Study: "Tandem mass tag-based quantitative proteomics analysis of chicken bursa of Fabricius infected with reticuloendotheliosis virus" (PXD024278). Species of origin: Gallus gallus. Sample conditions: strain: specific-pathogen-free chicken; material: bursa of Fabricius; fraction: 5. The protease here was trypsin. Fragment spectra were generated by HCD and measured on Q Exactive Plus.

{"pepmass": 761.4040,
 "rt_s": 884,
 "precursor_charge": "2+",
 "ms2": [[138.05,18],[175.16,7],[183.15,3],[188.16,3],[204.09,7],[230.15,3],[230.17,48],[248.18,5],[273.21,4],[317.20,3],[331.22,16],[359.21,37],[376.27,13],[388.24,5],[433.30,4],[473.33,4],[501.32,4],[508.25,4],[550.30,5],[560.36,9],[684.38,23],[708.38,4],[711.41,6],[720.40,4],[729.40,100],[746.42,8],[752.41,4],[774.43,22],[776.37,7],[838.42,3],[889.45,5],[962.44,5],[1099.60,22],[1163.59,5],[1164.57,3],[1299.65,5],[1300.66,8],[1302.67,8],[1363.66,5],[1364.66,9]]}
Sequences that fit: {"(+229.16)-SALC(+57.02)N(+0.98)ADSPK(+229.16)": 0.99}
Mods: a TMT 6/10/11-plex tag on the N-terminus, carbamidomethylation on C4, deamidation on N5 and a TMT 6/10/11-plex tag on K10; Molecular formula: C58[13C]8H110N14[15N]2O22S; Precursor error: +1.6 ppm; Matched intensity: 46%; Species: Gallus gallus; Observed mass: 1520.793 Da; Order taken from the database: C4-N5, A6-D7
Fragment matches:
y1	376.27
y2	473.33
y3	560.36
y5	746.42
b1	317.20
b2	388.24
b3	501.32
b5	776.37
b7	962.44
y5-17	729.40
precursor-18^2	752.41
cleaved tag	230.17